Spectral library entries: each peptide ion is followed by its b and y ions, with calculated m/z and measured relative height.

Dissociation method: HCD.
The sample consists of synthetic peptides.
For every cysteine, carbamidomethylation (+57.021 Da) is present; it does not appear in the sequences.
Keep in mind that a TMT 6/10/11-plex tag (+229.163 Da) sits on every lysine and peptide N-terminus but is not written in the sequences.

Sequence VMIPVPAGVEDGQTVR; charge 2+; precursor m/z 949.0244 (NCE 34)
```
175.1190:80 (y_1);
274.1874:20 (y_2);
329.2386:410 (b_1);
375.2350:10 (y_3);
460.2791:999 (b_2);
560.3151:559 (y_5);
564.7858:50 (y_11²⁺);
573.3632:939 (b_3);
670.4160:50 (b_4);
675.3420:70 (y_6);
769.4844:240 (b_5);
804.3846:20 (y_7);
937.5742:20 (b_7);
960.4745:40 (y_9);
994.5957:20 (b_8);
1031.5116:10 (y_10);
1093.6641:10 (b_9);
1128.5643:250 (y_11);
1222.7067:10 (b_10);
1227.6328:30 (y_12);
1324.6855:829 (y_13);
1337.7336:50 (b_11);
1437.7697:80 (y_14);
1568.8101:100 (y_15)
```

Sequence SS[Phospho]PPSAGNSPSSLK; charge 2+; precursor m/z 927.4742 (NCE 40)
```
317.2022:470 (b_1);
376.2757:999 (y_1);
484.2006:130 (b_2);
489.3598:250 (y_2);
576.3918:160 (y_3);
663.4238:50 (y_4);
685.8775:100 (y_12²⁺);
760.4766:559 (y_5);
847.5087:200 (y_6);
961.5516:50 (y_7);
1018.5731:140 (y_8);
1176.6422:60 (y_10);
1273.6949:120 (y_11);
1370.7477:150 (y_12)
```

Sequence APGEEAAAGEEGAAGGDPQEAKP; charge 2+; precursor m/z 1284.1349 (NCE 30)
```
301.2073:340 (b_1);
473.3285:160 (y_2);
544.3656:140 (y_3);
584.3242:90 (b_4);
673.4082:40 (y_4);
713.3668:100 (b_5);
784.4039:110 (b_6);
801.4668:20 (y_5);
855.4410:150 (b_7);
898.5195:999 (y_6);
926.4781:130 (b_8);
983.4995:40 (b_9);
1013.5465:40 (y_7);
1070.5680:50 (y_8);
1112.5421:80 (b_10);
1127.5895:100 (y_9);
1134.0349:220 (y_22²⁺);
1198.6266:80 (y_10);
1226.6033:799 (b_22²⁺);
1241.5847:90 (b_11);
1269.6637:30 (y_11);
1326.6851:70 (y_12);
1440.6804:50 (b_14);
1455.7277:30 (y_13);
1641.7917:40 (y_15);
1669.7502:290 (b_17)
```

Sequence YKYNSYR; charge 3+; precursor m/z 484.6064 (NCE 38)
```
175.1190:999 (y_1);
338.1823:60 (y_2);
375.7494:300 (b_2²⁺);
393.2336:110 (b_1);
425.2143:100 (y_3);
457.2810:270 (b_3²⁺);
514.3025:859 (b_4²⁺);
530.2928:240 (y_6²⁺);
539.2573:100 (y_4);
557.8185:929 (b_5²⁺);
639.3502:440 (b_6²⁺);
702.3206:150 (y_5)
```

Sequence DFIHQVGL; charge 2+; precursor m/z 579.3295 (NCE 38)
```
132.1019:30 (y_1);
189.1234:120 (y_2);
288.1918:20 (y_3);
345.1971:140 (b_1);
371.7079:789 (b_4²⁺);
435.7372:949 (b_5²⁺);
485.2714:50 (b_6²⁺);
492.2656:440 (b_2);
513.7822:30 (b_7²⁺);
553.3093:20 (y_5);
605.3496:999 (b_3);
742.4086:370 (b_4);
870.4671:20 (b_5)
```

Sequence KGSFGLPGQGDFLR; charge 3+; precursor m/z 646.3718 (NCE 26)
```
175.1190:130 (y_1);
288.2030:10 (y_2);
294.2177:30 (b_1²⁺);
322.7284:10 (b_2²⁺);
366.2444:70 (b_3²⁺);
435.2714:380 (y_3);
439.7787:110 (b_4²⁺);
445.2299:360 (y_8²⁺);
468.2894:150 (b_5²⁺);
501.7720:20 (y_9²⁺);
524.8314:999 (b_6²⁺);
573.3578:30 (b_7²⁺);
601.8685:40 (b_8²⁺);
607.3198:50 (y_5);
665.8978:80 (b_9²⁺);
694.4086:20 (b_10²⁺);
735.3784:20 (y_6);
751.9220:679 (b_11²⁺);
792.3999:50 (y_7);
825.4562:120 (b_12²⁺);
881.9982:80 (b_13²⁺);
889.4526:400 (y_8);
935.5715:20 (b_5);
1002.5367:20 (y_9);
1048.6555:130 (b_6);
1059.5582:40 (y_10);
1206.6266:20 (y_11);
1350.6801:10 (y_13)
```

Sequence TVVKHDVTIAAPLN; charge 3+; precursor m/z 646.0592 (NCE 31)
```
133.0608:79 (y_1);
246.1448:26 (y_2);
343.1976:500 (y_3);
414.2347:79 (y_4);
512.3394:26 (b_5²⁺);
569.8528:210 (b_6²⁺);
619.3871:158 (b_7²⁺);
669.9109:315 (b_8²⁺);
726.4529:342 (b_9²⁺);
761.9715:841 (b_10²⁺);
797.4901:999 (b_11²⁺)
```

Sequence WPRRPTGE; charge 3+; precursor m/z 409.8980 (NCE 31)
```
148.0604:999 (y_1);
205.0819:729 (y_2);
306.1296:162 (y_3);
335.2053:459 (b_3²⁺);
403.1823:432 (y_4);
406.7223:756 (y_7²⁺);
413.2559:459 (b_4²⁺);
416.2495:837 (b_1);
512.3061:81 (b_6²⁺);
559.2834:297 (y_5)
```

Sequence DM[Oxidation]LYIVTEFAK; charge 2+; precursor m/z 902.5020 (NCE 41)
```
345.1971:999 (b_1);
376.2757:716 (y_1);
447.3128:459 (y_2);
492.2325:257 (b_2);
594.3813:432 (y_3);
605.3166:203 (b_3);
723.4238:283 (y_4);
768.3799:257 (b_4);
824.4716:432 (y_5);
881.4640:135 (b_5);
923.5400:351 (y_6);
980.5324:40 (b_6);
1036.6240:122 (y_7);
1081.5801:13 (b_7);
1199.6874:95 (y_8);
1210.6227:13 (b_8);
1312.7714:40 (y_9)
```

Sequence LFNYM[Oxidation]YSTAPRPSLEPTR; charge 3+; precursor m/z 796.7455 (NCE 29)
```
175.1190:583 (y_1);
276.1666:166 (y_2);
343.2543:500 (b_1);
373.2194:999 (y_3);
490.3227:166 (b_2);
502.2620:83 (y_4);
526.7960:83 (y_9²⁺);
562.3146:250 (y_10²⁺);
604.3656:416 (b_3);
612.8384:83 (y_11²⁺);
737.8860:83 (y_13²⁺);
767.4290:333 (b_4);
795.4028:83 (b_11²⁺);
799.4308:416 (y_7);
914.4644:166 (b_5);
1008.5085:250 (b_15²⁺);
1023.4911:166 (y_17²⁺)
```

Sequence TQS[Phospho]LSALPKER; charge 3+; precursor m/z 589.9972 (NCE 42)
```
175.1190:899 (y_1);
304.1616:80 (y_2);
331.2179:340 (b_1);
379.7397:470 (y_4²⁺);
436.2818:210 (y_5²⁺);
459.2765:230 (b_2);
471.8003:130 (y_6²⁺);
515.3163:240 (y_7²⁺);
571.8584:210 (y_8²⁺);
732.9150:60 (b_9²⁺);
758.4722:999 (y_4);
871.5563:90 (y_5);
942.5934:90 (y_6);
1029.6254:150 (y_7);
1142.7095:30 (y_8)
```

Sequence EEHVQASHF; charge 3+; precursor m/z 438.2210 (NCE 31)
```
166.0863:240 (y_1);
303.1452:270 (y_2);
313.1608:639 (b_3²⁺);
359.2128:200 (b_1);
362.6950:140 (b_4²⁺);
390.1772:150 (y_3);
426.7243:390 (b_5²⁺);
461.2143:130 (y_4);
462.2429:200 (b_6²⁺);
488.2554:999 (b_2);
505.7589:120 (b_7²⁺);
589.2729:90 (y_5);
625.3143:999 (b_3);
688.3413:90 (y_6);
724.3827:280 (b_4);
852.4413:50 (b_5);
1010.5104:60 (b_7)
```